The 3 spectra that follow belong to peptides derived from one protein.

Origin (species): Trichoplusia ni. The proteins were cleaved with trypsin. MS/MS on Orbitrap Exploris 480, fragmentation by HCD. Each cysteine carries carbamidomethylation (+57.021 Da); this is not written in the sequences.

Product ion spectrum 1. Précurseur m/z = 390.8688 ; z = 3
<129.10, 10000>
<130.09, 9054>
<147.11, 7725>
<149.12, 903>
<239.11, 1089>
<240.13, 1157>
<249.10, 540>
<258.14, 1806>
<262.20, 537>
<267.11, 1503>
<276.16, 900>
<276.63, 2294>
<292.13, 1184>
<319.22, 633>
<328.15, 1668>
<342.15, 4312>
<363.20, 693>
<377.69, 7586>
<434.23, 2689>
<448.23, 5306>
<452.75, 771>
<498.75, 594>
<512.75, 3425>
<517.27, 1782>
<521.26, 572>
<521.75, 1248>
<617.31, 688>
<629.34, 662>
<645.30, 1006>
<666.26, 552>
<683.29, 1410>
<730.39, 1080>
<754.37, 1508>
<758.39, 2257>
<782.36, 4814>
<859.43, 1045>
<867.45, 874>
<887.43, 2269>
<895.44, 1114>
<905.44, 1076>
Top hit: HEERMVIEK
Certainty: almost certain
Fragment matches: y1-H2O (129.10), y1-NH3 (130.09), y1 (147.11), a2 (239.11), b2-H2O (249.10), y2-H2O (258.14), b2 (267.11), y2 (276.16), b4++ (276.63), b5++ (342.15), b7++ (448.23), y7++ (452.75), b8++ (512.75), y8++ (517.27), b5-NH3 (666.26), b5 (683.29), a6 (754.37), b6 (782.36), a7 (867.45), b7 (895.44)

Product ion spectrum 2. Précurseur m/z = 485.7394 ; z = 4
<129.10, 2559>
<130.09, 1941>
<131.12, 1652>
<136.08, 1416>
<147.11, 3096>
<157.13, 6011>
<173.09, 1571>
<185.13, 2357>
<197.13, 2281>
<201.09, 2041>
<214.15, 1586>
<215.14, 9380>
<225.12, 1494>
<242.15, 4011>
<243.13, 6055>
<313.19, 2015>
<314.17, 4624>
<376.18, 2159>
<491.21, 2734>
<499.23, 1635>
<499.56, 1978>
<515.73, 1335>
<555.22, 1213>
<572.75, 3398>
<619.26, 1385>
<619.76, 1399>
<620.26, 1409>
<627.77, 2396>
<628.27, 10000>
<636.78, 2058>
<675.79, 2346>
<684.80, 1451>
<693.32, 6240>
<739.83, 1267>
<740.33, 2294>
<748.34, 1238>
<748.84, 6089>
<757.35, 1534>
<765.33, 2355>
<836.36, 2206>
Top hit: LEALQIQNGHAHHDNDK
Certainty: almost certain
Fragment matches: y1-H2O (129.10), y1-NH3 (130.09), y1 (147.11), internal-AL-CO (157.13), internal-EA-CO (173.09), internal-AL (185.13), internal-EA (201.09), internal-LQ-CO (214.15), a2 (215.14), b2-H2O (225.12), internal-LQ (242.15), b2 (243.13), internal-ALQ (313.19), b3 (314.17), y3 (376.18), y4 (491.21), y9++ (515.73), y10++ (572.75), y11-H2O++ (627.77), y5 (628.27), y11++ (636.78), y12-NH3++ (684.80), y12++ (693.32), y13-H2O++ (748.34), y13-NH3++ (748.84), y13++ (757.35), y6 (765.33), y7 (836.36)

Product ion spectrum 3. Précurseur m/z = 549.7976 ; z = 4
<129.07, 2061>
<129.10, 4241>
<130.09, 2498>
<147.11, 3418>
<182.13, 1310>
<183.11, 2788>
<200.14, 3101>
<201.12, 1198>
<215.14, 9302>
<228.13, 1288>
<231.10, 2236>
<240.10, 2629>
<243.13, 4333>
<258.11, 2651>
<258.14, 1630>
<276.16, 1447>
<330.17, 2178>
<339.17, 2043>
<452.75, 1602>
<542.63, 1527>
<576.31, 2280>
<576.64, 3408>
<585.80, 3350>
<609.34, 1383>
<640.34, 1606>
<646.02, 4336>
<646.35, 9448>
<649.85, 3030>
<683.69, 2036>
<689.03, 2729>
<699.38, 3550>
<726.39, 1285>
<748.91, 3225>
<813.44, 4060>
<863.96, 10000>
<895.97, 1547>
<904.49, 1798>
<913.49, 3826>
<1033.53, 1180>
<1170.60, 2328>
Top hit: IEQVTEVVKHEERMVIEK
Certainty: almost certain
Fragment matches: y1-H2O (129.10), y1-NH3 (130.09), y1 (147.11), internal-VT-H2O (183.11), internal-QV-CO (200.14), internal-VT (201.12), a2 (215.14), internal-QV (228.13), internal-TE (231.10), internal-EQ-H2O (240.10), b2 (243.13), internal-EQ (258.11), y2-H2O (258.14), y2 (276.16), internal-VTE (330.17), y7++ (452.75), y13+++ (542.63), y14+++ (576.31), y14+++ 13C (576.64), y9++ (585.80), y15+++ (609.34), y10++ (649.85), y11++ (699.38), y12++ (748.91), y13++ (813.44), y14++ (863.96), b15-NH3++ (895.97), y7 (904.49), y15++ (913.49), y8 (1033.53), y9 (1170.60)

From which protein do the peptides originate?
Uncharacterized abhydrolase domain-containing protein DDB_G0269086-like (LOC113499605, A0A7E5W617).

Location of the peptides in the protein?
LEALQIQNGHAHHDNDK (421-437), IEQVTEVVKHEERMVIEK (453-470), HEERMVIEK (462-470).

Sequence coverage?
4% of the protein: 35 of 836 residues.